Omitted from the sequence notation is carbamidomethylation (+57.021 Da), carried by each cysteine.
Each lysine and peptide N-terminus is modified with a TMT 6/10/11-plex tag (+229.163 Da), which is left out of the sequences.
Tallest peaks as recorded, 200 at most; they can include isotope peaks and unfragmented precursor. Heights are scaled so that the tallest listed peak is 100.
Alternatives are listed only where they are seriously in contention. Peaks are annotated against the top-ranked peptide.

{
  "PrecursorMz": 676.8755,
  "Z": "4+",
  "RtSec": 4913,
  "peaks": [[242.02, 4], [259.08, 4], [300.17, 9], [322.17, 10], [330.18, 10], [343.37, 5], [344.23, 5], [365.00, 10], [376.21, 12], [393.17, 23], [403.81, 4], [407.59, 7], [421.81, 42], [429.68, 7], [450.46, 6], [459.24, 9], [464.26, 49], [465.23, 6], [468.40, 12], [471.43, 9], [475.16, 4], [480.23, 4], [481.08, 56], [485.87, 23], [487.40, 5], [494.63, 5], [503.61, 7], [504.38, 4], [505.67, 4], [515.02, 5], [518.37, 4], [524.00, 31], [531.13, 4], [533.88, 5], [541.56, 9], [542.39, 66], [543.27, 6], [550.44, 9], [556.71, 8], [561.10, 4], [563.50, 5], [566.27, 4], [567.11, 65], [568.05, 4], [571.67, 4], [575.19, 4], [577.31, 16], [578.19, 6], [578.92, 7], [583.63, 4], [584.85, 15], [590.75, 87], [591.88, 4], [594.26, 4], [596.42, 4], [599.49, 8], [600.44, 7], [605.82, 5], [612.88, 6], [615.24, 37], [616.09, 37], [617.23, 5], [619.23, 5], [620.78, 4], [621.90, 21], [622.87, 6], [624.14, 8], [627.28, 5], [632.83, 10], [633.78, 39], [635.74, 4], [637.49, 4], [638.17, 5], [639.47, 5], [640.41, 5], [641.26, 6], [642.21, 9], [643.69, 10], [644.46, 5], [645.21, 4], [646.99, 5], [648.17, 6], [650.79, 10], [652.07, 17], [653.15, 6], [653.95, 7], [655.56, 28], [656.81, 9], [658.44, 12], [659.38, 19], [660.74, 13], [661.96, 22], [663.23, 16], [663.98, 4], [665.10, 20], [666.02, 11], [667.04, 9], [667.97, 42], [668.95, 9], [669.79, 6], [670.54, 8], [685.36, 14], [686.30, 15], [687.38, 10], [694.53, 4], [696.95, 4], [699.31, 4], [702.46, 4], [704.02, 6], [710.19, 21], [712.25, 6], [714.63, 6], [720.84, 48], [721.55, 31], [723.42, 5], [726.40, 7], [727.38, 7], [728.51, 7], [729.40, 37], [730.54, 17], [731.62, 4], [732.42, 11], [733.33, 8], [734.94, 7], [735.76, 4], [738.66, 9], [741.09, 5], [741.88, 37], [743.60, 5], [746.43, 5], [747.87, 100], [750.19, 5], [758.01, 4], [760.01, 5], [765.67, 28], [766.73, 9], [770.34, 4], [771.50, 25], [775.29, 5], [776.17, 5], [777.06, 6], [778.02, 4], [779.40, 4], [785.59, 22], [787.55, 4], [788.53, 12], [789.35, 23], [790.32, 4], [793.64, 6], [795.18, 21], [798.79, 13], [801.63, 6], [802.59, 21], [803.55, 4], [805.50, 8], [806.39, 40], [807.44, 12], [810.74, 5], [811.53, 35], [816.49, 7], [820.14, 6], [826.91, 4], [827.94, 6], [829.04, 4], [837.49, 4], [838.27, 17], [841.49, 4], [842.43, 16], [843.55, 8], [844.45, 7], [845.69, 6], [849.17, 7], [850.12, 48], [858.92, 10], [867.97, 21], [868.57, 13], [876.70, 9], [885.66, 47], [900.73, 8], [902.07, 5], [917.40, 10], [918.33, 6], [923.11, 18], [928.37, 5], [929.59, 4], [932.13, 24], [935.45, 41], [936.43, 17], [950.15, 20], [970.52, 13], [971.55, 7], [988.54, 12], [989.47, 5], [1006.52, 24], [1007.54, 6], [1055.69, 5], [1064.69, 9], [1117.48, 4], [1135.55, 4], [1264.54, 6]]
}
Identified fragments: 322.17 y2 +FR | 393.17 y3 +A | 464.26 y4 +A | 577.31 y5 +L | 806.39 y7 +NN(deam) | 935.45 y8 +E | 468.40 y8(2+) | 1006.52 y9 +A | 1135.55 y10 +E | 1264.54 y11 +E | 632.83 y11(2+) | 811.53 y12(2+) +K | 867.97 y13(2+) +L | 932.13 y14(2+) +Q | 729.40 b4 | 842.43 b5 +I | 970.52 b6 +Q | 720.84 b8(2+) +LK | 785.59 b9(2+) +E | 850.12 b10(2+) +E | 885.66 b11(2+) +A | 950.15 b12(2+) +E | 1064.69 b14(2+) +NN(deam) | 376.21 y3-17 | 789.35 y7-17 | 917.40 y8-18 | 876.70 b11-18(2+) | 988.54 y15(2+) or y9-18 | 465.23 y4 13C | 578.19 y5 13C | 730.54 b4 13C | 790.32 y7-17 13C | 807.44 y7 13C | 843.55 b5 13C | 918.33 y8-18 13C | 936.43 y8 13C | 971.55 b6 13C | 1007.54 y9 13C
Candidate peptides:
1. LQEEIQLKEEAENN(deam)LAAFR: tentative
2. LQEEIQLKEEAEN(deam)NLAAFR: doubtful
The site of the modification is ambiguous.
Protein: Desmin (DES, P17661)
Location: 194-212
Measured neutral mass: 2703.473 Da

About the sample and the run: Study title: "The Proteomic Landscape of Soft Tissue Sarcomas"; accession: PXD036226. The sample analysed here came from Homo sapiens. The proteins underwent trypsin digestion. The peptide ions were fragmented by CID; the mass spectrometer was Orbitrap Fusion Lumos. Fragment m/z values are accurate only to about 0.5.